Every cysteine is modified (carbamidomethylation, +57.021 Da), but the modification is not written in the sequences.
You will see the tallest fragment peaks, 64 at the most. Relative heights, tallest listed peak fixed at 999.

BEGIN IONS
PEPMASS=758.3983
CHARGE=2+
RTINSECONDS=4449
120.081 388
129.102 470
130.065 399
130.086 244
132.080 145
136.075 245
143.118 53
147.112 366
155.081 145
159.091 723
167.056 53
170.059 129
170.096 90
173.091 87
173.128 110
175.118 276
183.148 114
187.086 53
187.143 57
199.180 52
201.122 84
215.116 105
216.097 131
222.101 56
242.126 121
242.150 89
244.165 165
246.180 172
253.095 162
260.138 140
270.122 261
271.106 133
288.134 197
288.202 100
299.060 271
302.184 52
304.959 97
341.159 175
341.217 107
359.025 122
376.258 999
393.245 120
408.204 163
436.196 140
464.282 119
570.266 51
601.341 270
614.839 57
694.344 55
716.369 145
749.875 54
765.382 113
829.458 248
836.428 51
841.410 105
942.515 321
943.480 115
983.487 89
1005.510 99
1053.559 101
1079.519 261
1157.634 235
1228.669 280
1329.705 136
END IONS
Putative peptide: WTASQLLDHAFVK
Match probability: 0.99
Modified residues: none
Chemical formula: C71H106N18O19
Monoisotopic mass: 1514.7882 Da
Intensity explained: 44%
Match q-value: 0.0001
Precursor neutral mass: 1514.782 Da
Order not shown by the fragments: S4-L6
Peak labels:
imm. F	120.081
y1-H2O	129.102
y1-NH3	130.086
y1	147.112
imm. W	159.091
y2	246.180
a2	260.138
b2-H2O	270.122
b2	288.134
b3-H2O	341.159
y3	393.245
y4	464.282
y5	601.341
y11^2	614.839
y6	716.369
precursor-NH3^2	749.875
y7	829.458
y9-NH3	1053.559
y10	1157.634
y11	1228.669
y12	1329.705

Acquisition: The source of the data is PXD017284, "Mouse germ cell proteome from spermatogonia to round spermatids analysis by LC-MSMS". Species: Mus musculus. Experimental condition: material: male germ cells; fraction: fraction 5. Peptides were generated by digestion with trypsin. Acquired on Q Exactive HF with HCD.